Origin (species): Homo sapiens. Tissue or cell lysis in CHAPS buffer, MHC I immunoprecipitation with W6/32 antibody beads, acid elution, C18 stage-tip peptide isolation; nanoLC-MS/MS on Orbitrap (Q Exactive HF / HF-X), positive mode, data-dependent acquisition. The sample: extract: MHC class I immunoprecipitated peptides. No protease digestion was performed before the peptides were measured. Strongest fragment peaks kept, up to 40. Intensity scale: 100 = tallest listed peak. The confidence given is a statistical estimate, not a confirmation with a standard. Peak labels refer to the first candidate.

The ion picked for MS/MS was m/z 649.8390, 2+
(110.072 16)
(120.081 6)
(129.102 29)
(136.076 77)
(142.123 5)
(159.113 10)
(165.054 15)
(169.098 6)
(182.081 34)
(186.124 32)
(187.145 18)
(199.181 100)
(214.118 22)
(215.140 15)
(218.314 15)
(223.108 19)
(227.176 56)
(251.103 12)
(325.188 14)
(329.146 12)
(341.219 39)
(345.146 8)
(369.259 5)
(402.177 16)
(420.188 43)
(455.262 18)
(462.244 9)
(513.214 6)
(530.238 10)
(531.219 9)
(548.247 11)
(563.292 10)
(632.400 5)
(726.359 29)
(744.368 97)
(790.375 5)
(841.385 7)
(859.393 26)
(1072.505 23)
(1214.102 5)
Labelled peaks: 182.081 y(1) +Y; 420.188 y(3) +HT; 548.247 y(4) +Q; 744.368 y(6) +PV; 859.393 y(7) +D; 1072.505 y(9) +NV; 227.176 b(2) +IL; 341.219 b(3) +N; 402.177 y(3)-H2O; 530.238 y(4)-H2O; 531.219 y(4)-NH3; 726.359 y(6)-H2O; 841.385 y(7)-H2O; 199.181 a(2); 186.124 NV-CO internal; 214.118 NV internal; 325.188 PVQ internal; 329.146 NVD internal; 462.244 PVQH internal; 563.292 PVQHT internal; 110.072 immonium H; 136.076 immonium Y
Suggested sequence: ILNVDPVQHTY 0.90
PTMs: none | Formula: C59H91N15O18 | Monoisotopic mass: 1297.6667 Da | Precursor error: -2.5 ppm | Bonds covered: 7 of 10 | Taxon: Homo sapiens | Order not fixed by the main ion series: P6-V7, H9-T10